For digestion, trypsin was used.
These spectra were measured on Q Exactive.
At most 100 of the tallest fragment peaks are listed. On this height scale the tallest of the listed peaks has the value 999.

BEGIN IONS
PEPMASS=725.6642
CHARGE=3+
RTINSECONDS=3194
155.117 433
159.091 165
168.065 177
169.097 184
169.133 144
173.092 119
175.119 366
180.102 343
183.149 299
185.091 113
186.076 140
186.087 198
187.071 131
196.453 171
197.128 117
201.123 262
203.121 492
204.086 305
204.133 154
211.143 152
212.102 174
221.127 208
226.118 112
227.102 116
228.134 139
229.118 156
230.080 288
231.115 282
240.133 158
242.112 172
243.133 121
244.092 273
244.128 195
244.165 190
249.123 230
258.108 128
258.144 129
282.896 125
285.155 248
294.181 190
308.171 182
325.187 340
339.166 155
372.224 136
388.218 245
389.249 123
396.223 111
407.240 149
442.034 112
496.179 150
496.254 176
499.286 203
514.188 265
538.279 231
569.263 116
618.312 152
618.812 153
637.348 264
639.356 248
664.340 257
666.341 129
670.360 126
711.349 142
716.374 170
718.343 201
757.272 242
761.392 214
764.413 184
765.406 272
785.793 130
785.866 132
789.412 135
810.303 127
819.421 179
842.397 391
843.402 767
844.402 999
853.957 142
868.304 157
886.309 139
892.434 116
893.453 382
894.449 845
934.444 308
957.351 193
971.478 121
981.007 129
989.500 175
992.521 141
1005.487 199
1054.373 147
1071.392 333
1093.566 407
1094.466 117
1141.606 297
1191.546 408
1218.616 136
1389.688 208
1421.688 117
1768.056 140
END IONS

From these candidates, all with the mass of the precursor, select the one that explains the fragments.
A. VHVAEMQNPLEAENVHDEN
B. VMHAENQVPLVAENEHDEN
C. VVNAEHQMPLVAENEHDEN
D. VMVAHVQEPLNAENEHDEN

Chosen: D (VMVAHVQEPLNAENEHDEN). Matches among the b and y ions: 2 for A, 6 for B, 5 for C and 12 for D.

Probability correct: 99%
Ions assigned: 514.188: y4, 757.272: y6, 886.309: y7, 957.351: y8, 1071.392: y9, 231.115: b2, 538.279: b5, 637.348: b6, 765.406: b7, 894.449: b8, 496.254: b9²⁺, 1218.616: b11, 244.092: y2-H2O, 496.179: y4-H2O, 868.304: y7-H2O, 1054.373: y9-NH3, 203.121: a2, 308.171: VAH internal, 325.187: PLN internal, 396.223: PLNA internal, 407.240: VAHV internal